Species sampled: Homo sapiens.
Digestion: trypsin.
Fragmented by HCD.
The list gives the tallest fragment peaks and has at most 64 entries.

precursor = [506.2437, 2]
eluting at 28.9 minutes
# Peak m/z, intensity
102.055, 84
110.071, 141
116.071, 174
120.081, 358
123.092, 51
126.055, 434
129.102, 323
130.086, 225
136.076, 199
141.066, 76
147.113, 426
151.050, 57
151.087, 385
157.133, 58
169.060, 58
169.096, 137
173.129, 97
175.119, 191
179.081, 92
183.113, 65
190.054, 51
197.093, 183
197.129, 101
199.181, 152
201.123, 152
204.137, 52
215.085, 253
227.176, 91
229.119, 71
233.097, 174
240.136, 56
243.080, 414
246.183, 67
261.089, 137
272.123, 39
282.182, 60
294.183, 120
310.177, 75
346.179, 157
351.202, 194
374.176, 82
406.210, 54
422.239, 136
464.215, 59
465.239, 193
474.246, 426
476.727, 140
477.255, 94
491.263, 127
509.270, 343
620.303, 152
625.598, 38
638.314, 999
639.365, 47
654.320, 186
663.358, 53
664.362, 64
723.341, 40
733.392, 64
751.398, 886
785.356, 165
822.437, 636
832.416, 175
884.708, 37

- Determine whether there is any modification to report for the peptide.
  Yes, the peptide has acetylation on the N-terminus and oxidation on M1.

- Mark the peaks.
  147.113 = y1 +K | 294.183 = y2 +F | 351.202 = y3 +G | 422.239 = y4 +A | 509.270 = y5 +S | 638.314 = y6 +E | 751.398 = y7 +I | 822.437 = y8 +A | 190.054 = b1 +(ac)-M(ox) | 261.089 = b2 +A | 374.176 = b3 +I | 129.102 = y1-H2O | 130.086 = y1-NH3 | 491.263 = y5-H2O | 620.303 = y6-H2O | 733.392 = y7-H2O | 197.093 = b2-CH4SO | 243.080 = b2-H2O | 310.177 = b3-CH4SO | 233.097 = a2 | 346.179 = a3 | 474.246 = precursor-CH4SO²⁺ | 102.055 = Imm-E | 120.081 = Imm-F

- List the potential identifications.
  {"(ac)-M(ox)AIESAGFK": "99%"}

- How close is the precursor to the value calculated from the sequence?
  The m/z calculates to 506.2444, so the error is -1.4 ppm.

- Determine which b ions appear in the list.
  b1, b2 and b3.